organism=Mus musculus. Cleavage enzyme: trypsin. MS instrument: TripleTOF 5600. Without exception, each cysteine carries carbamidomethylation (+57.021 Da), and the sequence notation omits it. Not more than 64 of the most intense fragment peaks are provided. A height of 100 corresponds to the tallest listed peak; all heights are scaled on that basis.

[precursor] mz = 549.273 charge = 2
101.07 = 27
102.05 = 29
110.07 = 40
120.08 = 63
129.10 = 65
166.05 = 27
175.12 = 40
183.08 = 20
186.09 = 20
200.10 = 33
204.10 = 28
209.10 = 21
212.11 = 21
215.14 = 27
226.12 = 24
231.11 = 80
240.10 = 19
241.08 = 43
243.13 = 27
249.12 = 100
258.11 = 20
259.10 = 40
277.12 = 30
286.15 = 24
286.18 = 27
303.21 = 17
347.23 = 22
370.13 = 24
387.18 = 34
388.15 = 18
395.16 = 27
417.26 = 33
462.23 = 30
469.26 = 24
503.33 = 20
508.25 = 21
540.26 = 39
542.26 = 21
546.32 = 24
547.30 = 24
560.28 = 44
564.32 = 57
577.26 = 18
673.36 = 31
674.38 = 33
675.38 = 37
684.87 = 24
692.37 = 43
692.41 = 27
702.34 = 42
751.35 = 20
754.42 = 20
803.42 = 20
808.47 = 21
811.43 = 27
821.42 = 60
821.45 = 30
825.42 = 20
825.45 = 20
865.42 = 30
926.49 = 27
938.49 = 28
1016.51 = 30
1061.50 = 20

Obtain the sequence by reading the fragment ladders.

The precursor at m/z 549.273, charge 2+, has a neutral mass of 1096.531 Da.

y ladder, read from the C-terminal end, beginning with water plus a proton (19.018):
y1 175.12: +156.10 = R
y2 303.21: +128.09 = K
y3 417.26: +114.05 = N
y4 564.32: +147.06 = F
y5 692.37: +128.05 = Q
y6 821.42: +129.05 = E
Delta mass, final y ion to intact peptide (MH+): 276.12 = possibly E + F

Combined: [gap 276.12]EQFNKR. These steps give only the mass of each gap.

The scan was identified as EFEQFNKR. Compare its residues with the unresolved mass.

276.12 Da is EF, whose residues add up to 276.111.
Total: 1096.530 Da calculated, 1096.531 Da from the precursor.

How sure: 0.99
Fragment annotation: {"y1": 175.12, "y2": 303.21, "y3": 417.26, "y4": 564.32, "y5": 692.37, "y6": 821.42, "b2": 277.12, "y2-NH3": 286.18, "y4-NH3": 547.30, "y6-H2O": 803.42, "b2-H2O": 259.10, "b3-H2O": 388.15, "a1": 102.05, "a2": 249.12, "precursor-H2O 2+": 540.26, "imm(Q)": 101.07, "imm(F)": 120.08}